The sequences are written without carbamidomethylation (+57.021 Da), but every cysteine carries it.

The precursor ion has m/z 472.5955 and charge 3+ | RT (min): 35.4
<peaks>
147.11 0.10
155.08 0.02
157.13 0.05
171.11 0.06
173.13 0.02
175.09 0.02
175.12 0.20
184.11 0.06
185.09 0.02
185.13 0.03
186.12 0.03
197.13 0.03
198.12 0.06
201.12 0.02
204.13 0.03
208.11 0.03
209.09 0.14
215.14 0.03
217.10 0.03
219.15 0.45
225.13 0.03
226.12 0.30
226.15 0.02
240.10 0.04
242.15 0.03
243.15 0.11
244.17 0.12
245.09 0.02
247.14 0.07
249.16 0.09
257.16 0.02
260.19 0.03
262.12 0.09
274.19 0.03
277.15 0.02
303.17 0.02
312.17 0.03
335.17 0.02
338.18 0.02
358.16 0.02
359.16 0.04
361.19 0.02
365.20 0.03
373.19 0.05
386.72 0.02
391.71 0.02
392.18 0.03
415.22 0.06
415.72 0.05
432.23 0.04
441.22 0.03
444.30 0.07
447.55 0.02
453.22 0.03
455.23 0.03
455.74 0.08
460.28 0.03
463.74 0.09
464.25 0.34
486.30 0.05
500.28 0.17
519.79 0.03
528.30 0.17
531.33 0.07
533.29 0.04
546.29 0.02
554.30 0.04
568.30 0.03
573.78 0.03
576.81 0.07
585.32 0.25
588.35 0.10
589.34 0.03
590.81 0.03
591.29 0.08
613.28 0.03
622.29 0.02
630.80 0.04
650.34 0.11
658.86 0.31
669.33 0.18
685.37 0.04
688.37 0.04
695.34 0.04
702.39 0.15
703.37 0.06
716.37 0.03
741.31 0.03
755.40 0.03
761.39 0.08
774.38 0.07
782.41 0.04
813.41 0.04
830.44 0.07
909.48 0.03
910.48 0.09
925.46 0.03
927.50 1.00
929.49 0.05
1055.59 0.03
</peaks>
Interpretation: VFNKPQNGSGIVR (confident, 99%)
Modifications: none; Precursor mass error: -2.4 ppm; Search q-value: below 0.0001; Protein's organism: Cricetulus griseus; Order not shown by the fragments: N7-G8, G10-I11
Identified fragments:
* 171.11 = internal GI
* 175.12 = y_1
* 198.12 = internal PQ-CO
* 219.15 = a_2
* 226.12 = internal PQ
* 243.15 = internal NK
* 247.14 = b_2
* 257.16 = y_2-NH3
* 262.12 = internal FN
* 274.19 = y_2
* 361.19 = b_3
* 444.30 = y_4
* 455.74 = y_9-NH3²⁺
* 464.25 = y_9²⁺
* 519.79 = y_10-NH3²⁺
* 528.30 = y_10²⁺
* 531.33 = y_5
* 576.81 = y_11-NH3²⁺
* 585.32 = y_11²⁺
* 650.34 = y_12-NH3²⁺
* 658.86 = y_12²⁺
* 702.39 = y_7
* 830.44 = y_8
* 909.48 = y_9-H2O
* 910.48 = y_9-NH3
* 927.50 = y_9
* 1055.59 = y_10

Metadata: Organism: Cricetulus griseus. Recorded for this sample: strain: CHO-K1 (monoclonal antibody producing); material: cells; medium: SFM-II; treatment: 37 °C (no shift). The proteins were cleaved with trypsin. The peptide ions were fragmented by HCD; the mass spectrometer was Orbitrap Eclipse.